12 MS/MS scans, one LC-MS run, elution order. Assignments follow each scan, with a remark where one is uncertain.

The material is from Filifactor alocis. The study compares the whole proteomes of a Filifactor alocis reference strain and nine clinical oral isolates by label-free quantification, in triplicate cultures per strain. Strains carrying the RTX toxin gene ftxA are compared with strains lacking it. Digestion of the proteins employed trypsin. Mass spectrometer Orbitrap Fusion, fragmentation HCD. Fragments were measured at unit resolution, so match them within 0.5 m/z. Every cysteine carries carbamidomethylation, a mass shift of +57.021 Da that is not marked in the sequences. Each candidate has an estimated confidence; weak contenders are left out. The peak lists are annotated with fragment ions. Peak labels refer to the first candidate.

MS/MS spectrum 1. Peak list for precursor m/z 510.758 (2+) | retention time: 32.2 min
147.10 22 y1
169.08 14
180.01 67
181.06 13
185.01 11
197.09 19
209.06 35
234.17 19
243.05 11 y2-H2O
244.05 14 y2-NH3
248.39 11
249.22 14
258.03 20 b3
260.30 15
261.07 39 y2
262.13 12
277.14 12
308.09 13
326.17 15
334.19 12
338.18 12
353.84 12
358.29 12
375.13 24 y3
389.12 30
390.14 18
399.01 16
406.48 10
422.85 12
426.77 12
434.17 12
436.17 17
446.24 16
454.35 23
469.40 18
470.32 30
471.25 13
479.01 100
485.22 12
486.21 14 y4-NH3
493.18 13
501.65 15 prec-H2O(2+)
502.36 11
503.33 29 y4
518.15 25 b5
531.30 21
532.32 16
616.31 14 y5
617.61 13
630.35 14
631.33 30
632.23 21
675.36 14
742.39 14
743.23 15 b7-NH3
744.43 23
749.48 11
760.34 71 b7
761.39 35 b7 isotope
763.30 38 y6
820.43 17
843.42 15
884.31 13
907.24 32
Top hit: AGEFLQNNK
Estimated confidence: 0.95
Alternatives: none found
Calculated mass: 1019.5036 Da
Matched intensity: 29%
Backbone bonds with an ion: 6 of 8

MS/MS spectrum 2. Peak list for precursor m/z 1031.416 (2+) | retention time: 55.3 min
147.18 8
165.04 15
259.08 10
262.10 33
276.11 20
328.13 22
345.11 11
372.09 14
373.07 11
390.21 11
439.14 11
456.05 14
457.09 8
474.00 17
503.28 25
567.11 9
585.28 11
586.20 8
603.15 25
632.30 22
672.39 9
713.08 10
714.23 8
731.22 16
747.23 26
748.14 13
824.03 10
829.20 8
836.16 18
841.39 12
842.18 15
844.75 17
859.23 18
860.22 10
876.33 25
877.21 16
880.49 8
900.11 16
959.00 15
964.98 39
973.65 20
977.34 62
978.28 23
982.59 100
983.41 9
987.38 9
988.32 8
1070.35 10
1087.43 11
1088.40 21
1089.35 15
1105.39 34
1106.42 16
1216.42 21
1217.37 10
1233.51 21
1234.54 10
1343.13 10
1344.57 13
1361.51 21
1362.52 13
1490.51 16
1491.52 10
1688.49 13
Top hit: no confident match

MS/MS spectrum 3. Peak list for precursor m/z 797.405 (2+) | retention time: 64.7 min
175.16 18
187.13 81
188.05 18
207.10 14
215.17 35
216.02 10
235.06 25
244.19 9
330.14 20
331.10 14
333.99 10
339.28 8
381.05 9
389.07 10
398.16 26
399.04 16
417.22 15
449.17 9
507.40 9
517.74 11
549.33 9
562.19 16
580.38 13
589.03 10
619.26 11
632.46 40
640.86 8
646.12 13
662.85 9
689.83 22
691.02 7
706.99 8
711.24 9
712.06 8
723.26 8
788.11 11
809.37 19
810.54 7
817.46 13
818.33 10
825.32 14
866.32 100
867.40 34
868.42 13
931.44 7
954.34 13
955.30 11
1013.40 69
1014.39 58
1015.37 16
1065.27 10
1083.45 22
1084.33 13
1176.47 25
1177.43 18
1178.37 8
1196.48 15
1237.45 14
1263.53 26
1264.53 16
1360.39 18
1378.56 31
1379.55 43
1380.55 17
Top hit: none found

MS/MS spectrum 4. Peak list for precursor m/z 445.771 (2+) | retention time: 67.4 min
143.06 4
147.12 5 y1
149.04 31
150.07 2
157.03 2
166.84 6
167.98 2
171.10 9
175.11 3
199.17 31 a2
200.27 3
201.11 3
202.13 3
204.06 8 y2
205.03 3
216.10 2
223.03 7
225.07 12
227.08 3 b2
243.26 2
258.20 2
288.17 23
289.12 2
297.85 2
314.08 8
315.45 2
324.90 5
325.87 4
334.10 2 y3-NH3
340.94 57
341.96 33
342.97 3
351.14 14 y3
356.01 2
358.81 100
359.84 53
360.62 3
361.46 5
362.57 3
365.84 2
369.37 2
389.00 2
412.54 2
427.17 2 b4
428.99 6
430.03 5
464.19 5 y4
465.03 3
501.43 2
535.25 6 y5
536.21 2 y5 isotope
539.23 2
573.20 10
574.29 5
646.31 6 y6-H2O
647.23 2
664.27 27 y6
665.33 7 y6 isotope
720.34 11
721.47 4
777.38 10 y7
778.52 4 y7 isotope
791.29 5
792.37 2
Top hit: IIEALFGK
Estimated confidence: 0.98
Alternatives: none found
Calculated mass: 889.5273 Da
Matched intensity: 22%
Backbone bonds with an ion: 7 of 7

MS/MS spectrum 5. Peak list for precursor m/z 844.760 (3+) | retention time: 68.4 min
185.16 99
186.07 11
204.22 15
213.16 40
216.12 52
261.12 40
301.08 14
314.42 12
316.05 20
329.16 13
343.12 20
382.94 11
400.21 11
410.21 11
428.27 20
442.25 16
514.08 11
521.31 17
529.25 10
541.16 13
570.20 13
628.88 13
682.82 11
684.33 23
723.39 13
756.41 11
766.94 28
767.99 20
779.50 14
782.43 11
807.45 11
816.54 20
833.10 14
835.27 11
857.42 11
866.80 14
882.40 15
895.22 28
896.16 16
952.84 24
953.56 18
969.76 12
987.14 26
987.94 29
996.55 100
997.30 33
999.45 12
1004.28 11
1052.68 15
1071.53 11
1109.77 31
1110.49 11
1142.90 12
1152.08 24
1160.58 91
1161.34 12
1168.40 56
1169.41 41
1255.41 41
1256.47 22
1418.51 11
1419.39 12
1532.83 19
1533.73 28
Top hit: unidentified

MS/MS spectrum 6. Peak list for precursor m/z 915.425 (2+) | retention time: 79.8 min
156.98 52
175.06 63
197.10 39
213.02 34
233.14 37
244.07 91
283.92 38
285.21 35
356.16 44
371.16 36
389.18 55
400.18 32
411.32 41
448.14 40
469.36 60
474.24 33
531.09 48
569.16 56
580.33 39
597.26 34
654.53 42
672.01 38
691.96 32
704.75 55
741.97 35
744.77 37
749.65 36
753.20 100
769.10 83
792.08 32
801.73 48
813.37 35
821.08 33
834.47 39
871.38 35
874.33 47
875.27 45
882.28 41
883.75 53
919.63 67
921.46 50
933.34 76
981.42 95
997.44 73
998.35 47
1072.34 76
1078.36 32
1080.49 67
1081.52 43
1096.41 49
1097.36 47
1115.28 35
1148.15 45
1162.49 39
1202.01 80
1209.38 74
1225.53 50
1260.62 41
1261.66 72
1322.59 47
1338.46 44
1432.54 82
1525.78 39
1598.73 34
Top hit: unknown

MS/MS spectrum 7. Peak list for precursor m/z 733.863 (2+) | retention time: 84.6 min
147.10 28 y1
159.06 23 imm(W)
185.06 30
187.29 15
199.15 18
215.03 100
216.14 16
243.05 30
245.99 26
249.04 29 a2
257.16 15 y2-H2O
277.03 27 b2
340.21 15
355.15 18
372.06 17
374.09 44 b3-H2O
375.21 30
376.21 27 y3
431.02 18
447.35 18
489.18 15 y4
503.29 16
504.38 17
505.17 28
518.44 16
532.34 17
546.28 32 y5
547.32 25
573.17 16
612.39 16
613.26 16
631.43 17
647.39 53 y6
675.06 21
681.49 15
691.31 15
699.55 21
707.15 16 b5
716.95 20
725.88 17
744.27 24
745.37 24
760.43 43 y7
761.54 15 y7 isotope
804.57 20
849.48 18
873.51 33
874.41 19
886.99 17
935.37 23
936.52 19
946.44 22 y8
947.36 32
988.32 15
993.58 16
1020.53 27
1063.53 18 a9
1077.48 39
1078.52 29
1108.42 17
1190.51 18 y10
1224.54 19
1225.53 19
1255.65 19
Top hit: EFDEWITGITQK
Estimated confidence: 0.99
Alternatives: none found
Calculated mass: 1465.7089 Da
Matched intensity: 28%
Backbone bonds with an ion: 8 of 11

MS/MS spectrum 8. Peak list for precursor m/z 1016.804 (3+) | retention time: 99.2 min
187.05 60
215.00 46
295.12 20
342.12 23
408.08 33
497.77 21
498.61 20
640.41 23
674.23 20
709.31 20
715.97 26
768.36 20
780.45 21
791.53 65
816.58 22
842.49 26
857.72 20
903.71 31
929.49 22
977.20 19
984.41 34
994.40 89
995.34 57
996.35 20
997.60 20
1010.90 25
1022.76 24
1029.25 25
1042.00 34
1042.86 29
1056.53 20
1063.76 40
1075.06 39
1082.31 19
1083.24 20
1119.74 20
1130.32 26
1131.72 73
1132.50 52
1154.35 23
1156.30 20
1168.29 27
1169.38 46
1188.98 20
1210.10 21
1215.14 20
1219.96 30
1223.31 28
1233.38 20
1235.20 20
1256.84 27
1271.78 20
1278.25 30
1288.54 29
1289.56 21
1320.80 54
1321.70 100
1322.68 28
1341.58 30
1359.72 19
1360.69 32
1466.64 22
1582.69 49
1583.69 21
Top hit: no peptide assigned

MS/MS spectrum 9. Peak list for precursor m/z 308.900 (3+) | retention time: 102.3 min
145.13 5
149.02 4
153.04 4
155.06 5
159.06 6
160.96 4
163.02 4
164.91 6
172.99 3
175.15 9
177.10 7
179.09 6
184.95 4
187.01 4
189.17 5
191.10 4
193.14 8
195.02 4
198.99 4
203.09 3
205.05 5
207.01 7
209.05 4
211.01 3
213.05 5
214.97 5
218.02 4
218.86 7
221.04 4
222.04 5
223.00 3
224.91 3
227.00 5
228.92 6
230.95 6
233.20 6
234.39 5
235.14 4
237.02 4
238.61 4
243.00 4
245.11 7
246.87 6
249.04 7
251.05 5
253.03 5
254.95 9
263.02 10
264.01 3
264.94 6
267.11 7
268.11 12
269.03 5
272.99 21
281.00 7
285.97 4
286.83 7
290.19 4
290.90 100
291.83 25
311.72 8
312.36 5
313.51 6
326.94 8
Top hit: unidentified

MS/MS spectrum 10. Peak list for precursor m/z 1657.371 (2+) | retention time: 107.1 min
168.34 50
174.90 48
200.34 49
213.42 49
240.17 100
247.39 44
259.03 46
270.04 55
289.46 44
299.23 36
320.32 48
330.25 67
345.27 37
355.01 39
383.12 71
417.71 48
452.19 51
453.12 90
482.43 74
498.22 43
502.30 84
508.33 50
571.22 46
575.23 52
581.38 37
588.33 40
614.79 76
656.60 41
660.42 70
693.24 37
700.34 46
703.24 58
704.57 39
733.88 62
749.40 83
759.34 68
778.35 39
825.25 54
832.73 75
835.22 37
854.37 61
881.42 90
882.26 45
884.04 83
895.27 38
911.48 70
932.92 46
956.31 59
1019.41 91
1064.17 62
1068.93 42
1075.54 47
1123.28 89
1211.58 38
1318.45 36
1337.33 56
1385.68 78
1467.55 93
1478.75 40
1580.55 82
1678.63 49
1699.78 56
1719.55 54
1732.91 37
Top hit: unassigned

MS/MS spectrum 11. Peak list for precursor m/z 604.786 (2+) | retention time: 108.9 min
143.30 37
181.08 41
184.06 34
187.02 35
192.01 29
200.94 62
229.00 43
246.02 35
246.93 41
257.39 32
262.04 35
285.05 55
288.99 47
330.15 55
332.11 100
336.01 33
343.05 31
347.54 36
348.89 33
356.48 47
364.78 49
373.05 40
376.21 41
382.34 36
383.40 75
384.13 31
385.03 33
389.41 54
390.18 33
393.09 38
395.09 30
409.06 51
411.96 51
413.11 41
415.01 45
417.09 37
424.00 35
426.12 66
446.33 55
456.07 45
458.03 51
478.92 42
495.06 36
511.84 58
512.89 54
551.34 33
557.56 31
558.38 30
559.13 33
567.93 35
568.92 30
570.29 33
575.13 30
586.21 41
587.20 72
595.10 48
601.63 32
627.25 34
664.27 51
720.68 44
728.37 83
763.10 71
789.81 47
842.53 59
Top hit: no confident match

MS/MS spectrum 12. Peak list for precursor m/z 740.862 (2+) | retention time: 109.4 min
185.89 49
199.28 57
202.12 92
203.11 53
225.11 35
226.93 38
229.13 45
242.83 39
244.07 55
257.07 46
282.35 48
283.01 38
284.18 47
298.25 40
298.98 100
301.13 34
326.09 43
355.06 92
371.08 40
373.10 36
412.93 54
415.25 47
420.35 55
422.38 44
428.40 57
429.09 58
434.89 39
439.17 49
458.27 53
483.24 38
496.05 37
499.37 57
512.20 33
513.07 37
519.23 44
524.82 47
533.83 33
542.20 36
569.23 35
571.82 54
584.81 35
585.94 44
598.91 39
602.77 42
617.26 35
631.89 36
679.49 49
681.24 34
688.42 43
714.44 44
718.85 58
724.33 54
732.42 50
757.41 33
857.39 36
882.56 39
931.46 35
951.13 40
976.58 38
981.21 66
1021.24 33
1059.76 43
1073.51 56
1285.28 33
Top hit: unidentified